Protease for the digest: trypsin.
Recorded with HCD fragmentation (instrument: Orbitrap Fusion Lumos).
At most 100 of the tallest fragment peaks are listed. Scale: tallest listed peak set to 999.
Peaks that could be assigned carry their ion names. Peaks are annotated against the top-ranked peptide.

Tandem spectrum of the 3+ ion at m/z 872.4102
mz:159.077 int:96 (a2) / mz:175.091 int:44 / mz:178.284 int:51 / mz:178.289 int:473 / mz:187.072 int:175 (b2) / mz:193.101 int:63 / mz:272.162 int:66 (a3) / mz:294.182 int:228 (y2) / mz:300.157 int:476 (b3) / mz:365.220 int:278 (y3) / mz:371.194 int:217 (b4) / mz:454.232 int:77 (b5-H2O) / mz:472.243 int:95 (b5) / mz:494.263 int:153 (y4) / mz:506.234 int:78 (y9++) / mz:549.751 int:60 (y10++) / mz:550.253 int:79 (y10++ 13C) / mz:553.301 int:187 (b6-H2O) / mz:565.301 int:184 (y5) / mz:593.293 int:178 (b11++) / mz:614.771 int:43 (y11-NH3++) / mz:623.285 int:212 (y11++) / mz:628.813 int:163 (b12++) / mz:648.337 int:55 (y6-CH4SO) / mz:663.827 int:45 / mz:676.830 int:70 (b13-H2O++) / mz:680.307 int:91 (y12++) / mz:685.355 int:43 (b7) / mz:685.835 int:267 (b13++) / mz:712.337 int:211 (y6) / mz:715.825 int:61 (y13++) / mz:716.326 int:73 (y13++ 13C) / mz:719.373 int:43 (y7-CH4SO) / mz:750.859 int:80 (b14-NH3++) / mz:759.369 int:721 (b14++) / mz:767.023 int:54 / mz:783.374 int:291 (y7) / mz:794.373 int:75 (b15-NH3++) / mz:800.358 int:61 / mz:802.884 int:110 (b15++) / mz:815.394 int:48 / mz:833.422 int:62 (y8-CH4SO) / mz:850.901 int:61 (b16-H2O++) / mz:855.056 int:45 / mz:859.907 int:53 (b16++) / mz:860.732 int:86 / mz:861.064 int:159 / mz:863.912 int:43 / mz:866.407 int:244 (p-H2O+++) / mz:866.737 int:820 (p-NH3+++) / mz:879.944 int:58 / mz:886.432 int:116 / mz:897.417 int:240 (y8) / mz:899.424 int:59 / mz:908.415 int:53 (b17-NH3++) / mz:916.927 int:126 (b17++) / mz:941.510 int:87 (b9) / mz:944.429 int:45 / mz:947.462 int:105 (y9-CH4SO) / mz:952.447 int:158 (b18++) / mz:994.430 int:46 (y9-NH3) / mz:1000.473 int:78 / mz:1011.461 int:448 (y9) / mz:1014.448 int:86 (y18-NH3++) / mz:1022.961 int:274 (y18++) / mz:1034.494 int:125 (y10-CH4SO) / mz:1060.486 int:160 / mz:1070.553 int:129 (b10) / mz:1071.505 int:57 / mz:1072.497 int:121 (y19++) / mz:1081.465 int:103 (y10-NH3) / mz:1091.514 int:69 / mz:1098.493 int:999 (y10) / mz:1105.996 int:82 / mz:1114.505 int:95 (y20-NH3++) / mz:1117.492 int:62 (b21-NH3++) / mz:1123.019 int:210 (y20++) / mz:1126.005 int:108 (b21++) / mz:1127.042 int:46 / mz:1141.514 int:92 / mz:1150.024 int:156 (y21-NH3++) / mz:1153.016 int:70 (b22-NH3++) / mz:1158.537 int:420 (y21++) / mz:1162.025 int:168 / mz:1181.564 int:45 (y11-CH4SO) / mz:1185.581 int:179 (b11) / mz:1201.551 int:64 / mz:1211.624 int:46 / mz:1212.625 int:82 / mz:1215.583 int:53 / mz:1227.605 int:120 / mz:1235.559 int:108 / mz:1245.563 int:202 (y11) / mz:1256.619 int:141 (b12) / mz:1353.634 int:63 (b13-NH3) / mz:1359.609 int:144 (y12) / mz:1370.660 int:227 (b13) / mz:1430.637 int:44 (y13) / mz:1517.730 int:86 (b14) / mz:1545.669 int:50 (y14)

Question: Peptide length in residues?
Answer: Number of residues: 24.

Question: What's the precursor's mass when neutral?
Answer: (m/z − 1.00728) × 3 = 2614.209 Da.

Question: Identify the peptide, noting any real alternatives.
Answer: DAIATVNKQEDANFSNNAM[Oxidation]AEAFK (near certain)